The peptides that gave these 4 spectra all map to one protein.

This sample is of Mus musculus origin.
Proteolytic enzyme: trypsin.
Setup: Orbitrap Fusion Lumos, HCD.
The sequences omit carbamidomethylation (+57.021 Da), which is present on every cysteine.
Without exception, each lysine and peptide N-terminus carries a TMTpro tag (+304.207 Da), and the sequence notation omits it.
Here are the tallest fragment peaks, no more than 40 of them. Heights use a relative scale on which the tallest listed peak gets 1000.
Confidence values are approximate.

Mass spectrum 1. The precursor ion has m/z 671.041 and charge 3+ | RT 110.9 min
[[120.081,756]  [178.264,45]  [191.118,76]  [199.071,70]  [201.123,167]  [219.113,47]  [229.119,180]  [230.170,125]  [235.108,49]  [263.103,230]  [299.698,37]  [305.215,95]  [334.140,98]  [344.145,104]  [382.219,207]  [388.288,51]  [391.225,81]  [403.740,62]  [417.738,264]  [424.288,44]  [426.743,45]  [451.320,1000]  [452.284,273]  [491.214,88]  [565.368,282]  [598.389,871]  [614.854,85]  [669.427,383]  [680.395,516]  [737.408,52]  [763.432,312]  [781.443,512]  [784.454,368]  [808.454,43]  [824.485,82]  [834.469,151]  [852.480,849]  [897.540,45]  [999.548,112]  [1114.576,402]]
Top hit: FLDTAFDLDAFK (99%)
Peak annotations:
120.081: imm F
191.118: AF-CO internal
201.123: LD-CO internal
219.113: AF internal
229.119: LD internal
235.108: FD-CO internal
263.103: FD internal
299.698: y2++
305.215: whole tag
334.140: AFD internal
344.145: DLD internal
424.288: a1
451.320: y1
452.284: b1
491.214: FDLD internal
565.368: b2
598.389: y2
669.427: y3
680.395: b3
763.432: b4-H2O
781.443: b4
784.454: y4
824.485: a5
834.469: b5-H2O
852.480: b5
897.540: y5
999.548: b6
1114.576: b7

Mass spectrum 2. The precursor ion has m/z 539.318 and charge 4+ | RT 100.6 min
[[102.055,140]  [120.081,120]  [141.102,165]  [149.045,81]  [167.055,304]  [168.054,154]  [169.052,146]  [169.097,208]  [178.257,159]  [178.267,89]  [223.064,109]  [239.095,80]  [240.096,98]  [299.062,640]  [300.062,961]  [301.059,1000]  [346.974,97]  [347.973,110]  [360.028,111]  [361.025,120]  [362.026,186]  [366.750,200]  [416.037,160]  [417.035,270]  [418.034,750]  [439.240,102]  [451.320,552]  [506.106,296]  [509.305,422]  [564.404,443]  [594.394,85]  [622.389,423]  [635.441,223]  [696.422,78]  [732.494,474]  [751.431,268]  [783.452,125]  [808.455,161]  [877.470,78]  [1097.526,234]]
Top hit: FGLEGCEVLIPALK (99%)
Peak annotations:
102.055: imm E
120.081: imm F
366.750: y4++
451.320: y1
509.305: b2
564.404: y2
594.394: a3
622.389: b3
635.441: y3
732.494: y4
751.431: b4
808.455: b5
1097.526: b7

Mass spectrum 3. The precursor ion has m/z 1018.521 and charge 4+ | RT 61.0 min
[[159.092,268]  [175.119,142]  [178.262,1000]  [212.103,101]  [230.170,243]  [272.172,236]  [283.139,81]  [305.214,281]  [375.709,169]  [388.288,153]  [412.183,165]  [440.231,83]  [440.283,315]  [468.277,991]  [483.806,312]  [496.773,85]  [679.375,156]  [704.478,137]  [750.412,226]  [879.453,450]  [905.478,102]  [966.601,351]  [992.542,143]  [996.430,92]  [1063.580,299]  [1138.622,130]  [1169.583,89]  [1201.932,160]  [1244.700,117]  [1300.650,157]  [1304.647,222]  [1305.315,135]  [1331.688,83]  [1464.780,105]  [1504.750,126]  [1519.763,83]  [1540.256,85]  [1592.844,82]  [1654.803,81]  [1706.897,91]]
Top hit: YPNAELAWCQEEHKNQGYYDYVKPR (99%)
Peak annotations:
159.092: imm W
175.119: y1
212.103: PN internal
272.172: y2
283.139: PNA internal
305.214: whole tag
412.183: PNAE internal
440.283: a1
468.277: b1
483.806: y5++
679.375: b3
704.478: y3
750.412: b4
879.453: b5
966.601: y5
992.542: b6
1063.580: b7
1138.622: y13++
1169.583: y23+++
1201.932: y24+++
1244.700: y7
1331.688: y16++
1464.780: y9
1504.750: y18++
1540.256: y19++
1592.844: y10
1706.897: y11

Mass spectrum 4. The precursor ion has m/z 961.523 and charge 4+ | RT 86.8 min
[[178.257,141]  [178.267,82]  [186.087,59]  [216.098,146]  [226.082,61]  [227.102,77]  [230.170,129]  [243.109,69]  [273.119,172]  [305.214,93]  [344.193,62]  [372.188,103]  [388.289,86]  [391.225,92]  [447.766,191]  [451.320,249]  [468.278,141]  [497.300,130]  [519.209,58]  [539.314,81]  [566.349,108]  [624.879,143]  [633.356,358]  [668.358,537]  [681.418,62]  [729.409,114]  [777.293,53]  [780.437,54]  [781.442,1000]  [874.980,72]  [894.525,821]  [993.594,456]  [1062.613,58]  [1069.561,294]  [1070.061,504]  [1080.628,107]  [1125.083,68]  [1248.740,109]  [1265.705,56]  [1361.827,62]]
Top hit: YAELLVSQGVVNQPEYEEEISKYDK (99%)
Peak annotations:
186.087: QG internal
216.098: SQ internal
227.102: PE internal
243.109: NQ internal
273.119: SQG internal
305.214: whole tag
372.188: VSQG internal
451.320: y1
468.278: b1
519.209: PEYE internal
539.314: b2
566.349: y2
624.879: y5++
668.358: b3
681.418: y6++
729.409: y3
777.293: PEYEEE internal
781.442: b4
874.980: y9++
894.525: b5
993.594: b6
1062.613: b7-H2O
1069.561: y12++
1070.061: y12++ isotope
1080.628: b7
1125.083: y13-NH3++
1248.740: y5
1265.705: b9
1361.827: y6

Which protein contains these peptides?
2-oxoglutarate dehydrogenase complex component E1 (Ogdh, Q60597).

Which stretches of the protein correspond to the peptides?
FGLEGCEVLIPALK (278-291), YAELLVSQGVVNQPEYEEEISKYDK (540-564), YPNAELAWCQEEHKNQGYYDYVKPR (948-972), FLDTAFDLDAFK (1009-1020).

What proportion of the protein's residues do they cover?
Of the 1023 residues in the protein, the peptides cover 76, or 7%.